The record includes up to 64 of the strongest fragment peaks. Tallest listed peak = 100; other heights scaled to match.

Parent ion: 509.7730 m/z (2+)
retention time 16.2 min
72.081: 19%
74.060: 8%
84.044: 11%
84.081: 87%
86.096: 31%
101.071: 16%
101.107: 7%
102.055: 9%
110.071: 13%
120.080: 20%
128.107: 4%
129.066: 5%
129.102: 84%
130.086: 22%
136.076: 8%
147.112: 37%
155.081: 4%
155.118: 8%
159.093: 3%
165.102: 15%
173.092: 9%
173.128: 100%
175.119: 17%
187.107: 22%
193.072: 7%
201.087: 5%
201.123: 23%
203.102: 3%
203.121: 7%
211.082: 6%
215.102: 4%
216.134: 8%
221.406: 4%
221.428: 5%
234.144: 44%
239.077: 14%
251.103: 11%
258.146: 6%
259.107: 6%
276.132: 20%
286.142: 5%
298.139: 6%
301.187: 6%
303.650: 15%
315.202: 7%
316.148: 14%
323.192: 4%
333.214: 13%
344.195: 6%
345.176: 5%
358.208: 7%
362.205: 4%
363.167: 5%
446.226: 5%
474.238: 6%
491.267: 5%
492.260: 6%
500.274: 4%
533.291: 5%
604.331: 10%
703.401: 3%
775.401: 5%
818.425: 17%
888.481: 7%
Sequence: TVDVAAEK[Carboxymethyl]K
P(correct): 75%
Identified fragments: 147.112 -> y1; 333.214 -> y2; 533.291 -> y4; 604.331 -> y5; 703.401 -> y6; 818.425 -> y7; 201.123 -> b2; 316.148 -> b3; 129.102 -> y1-H2O; 130.086 -> y1-NH3; 315.202 -> y2-H2O; 258.146 -> y4-H2O^2; 298.139 -> b3-H2O; 74.060 -> a1; 173.128 -> a2; 286.142 -> int. DVA; 72.081 -> imm V; 84.044 -> imm E-H2O; 84.081 -> imm K-NH3; 101.107 -> imm K; 102.055 -> imm E

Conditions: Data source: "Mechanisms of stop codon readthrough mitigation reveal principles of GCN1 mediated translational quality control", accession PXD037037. The study covers Caenorhabditis elegans and Homo sapiens. Proteolytic enzyme: trypsin. Spectra from Q Exactive HF, fragmentation method HCD.